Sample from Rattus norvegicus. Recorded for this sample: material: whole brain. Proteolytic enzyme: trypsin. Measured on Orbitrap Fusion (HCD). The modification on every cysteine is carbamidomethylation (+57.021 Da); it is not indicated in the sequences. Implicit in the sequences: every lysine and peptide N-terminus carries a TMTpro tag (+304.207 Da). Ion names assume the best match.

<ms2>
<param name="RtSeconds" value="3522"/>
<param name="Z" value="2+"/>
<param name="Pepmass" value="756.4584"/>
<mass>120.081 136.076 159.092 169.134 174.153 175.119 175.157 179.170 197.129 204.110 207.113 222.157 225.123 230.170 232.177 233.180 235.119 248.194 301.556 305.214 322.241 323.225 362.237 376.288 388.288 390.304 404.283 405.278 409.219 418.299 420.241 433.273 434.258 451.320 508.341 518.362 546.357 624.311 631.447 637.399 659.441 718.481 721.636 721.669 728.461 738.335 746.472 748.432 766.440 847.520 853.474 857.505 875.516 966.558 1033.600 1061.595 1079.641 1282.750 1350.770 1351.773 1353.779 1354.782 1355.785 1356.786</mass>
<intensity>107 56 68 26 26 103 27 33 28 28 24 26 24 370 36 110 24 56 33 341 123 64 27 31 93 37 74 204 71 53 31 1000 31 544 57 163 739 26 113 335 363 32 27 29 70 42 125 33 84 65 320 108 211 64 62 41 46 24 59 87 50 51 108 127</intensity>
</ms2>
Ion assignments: y1+ +K 451.32, y2+ +W 637.40, y3+ +E 766.44, y4+ +S 853.47, y5+ +I 966.56, y6+ +L 1079.64, b1+ +Q 433.27, b2+ +L 546.36, b3+ +I 659.44, b4+ +S 746.47, b5+ +E 875.52, b6+ +W 1061.60, y3-H2O+ 748.43, b4-H2O+ 728.46, b5-H2O+ 857.51, a1+ 405.28, a2+ 518.36, a3+ 631.45, a4+ 718.48, a5+ 847.52, a6+ 1033.60, immonium W 159.09, intact tag 305.21
ID: QLISEWK - confident, 99%
Mods: only the fixed ones | Elemental formula: C58[13C]14H116N12[15N]4O18 | Calculated mass: 1510.9005 Da | Error: +1.2 ppm | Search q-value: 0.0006 | Residues whose order the peaks leave open: none